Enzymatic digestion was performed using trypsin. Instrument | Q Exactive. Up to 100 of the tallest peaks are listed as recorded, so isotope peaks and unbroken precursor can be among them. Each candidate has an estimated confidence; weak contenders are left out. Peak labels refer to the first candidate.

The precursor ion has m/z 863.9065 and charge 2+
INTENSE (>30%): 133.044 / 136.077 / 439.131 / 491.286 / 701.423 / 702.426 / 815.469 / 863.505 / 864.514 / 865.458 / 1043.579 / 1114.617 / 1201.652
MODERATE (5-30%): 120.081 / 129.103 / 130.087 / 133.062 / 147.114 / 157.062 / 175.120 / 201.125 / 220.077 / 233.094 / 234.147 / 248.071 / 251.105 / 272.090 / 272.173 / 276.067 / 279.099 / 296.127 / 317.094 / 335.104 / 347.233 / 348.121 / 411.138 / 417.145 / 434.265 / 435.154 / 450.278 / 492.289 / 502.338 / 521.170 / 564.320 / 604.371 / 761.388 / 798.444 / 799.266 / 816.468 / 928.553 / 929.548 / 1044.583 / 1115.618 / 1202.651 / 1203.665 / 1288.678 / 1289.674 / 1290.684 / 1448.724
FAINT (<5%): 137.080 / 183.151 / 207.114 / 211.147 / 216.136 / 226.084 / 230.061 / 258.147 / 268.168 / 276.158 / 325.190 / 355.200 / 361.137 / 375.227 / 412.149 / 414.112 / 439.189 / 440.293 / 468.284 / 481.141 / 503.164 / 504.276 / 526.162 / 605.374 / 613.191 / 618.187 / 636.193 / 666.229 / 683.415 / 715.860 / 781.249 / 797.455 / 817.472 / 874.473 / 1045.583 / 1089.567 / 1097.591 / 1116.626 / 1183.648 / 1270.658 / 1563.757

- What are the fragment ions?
  129.103 y1-H2O; 130.087 y1-NH3; 133.044 C(cam) immonium; 136.077 Y immonium; 137.080 Y immonium 13C; 147.114 y1; 183.151 int(PI-CO); 201.125 int(SI); 211.147 int(PI); 216.136 y2-H2O; 220.077 int(C[+57.0215]S-CO); 230.061 int(C[+57.0215]S-H2O); 234.147 y2; 248.071 int(C[+57.0215]S); 251.105 a2; 258.147 int(IGS); 268.168 int(PIG); 276.067 int(DC[+57.0215]); 279.099 b2; 317.094 int(C[+57.0215]SS-H2O); 325.190 int(INP); 335.104 int(C[+57.0215]SS); 347.233 y3; 355.200 int(PIGS); 361.137 int(SSAD); 411.138 a3; 434.265 y4; 439.131 b3; 468.284 int(PIGSI); 491.286 y5; 492.289 y5 13C; 526.162 b4; 604.371 y6; 605.374 y6 13C; 613.191 b5; 666.229 b6-H2O; 683.415 y7-H2O; 701.423 y7; 702.426 y7 13C; 715.860 y14-H2O²⁺; 781.249 b7-H2O; 797.455 y8-H2O; 798.444 y8-NH3; 799.266 b7; 815.469 y8; 816.468 y8 13C; 817.472 y8 13C2; 928.553 y9; 929.548 y9 13C; 1043.579 y10; 1044.583 y10 13C; 1045.583 y10 13C2; 1097.591 y11-NH3; 1114.617 y11; 1115.618 y11 13C; 1116.626 y11 13C2; 1183.648 y12-H2O; 1201.652 y12; 1202.651 y12 13C; 1270.658 y13-H2O; 1288.678 y13; 1289.674 y13 13C; 1290.684 y13 13C2; 1448.724 y14; 1563.757 y15

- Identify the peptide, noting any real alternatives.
  YDC[+57.0215]SSADINPIGSISK
Certainty: secure, 99%

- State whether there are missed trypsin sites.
  Zero.

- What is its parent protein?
  Glutamine-dependent NAD(+) synthetase (At1g55090, Q9C723), residues 529 to 544.

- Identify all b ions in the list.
  b2, b3, b4, b5 and b7.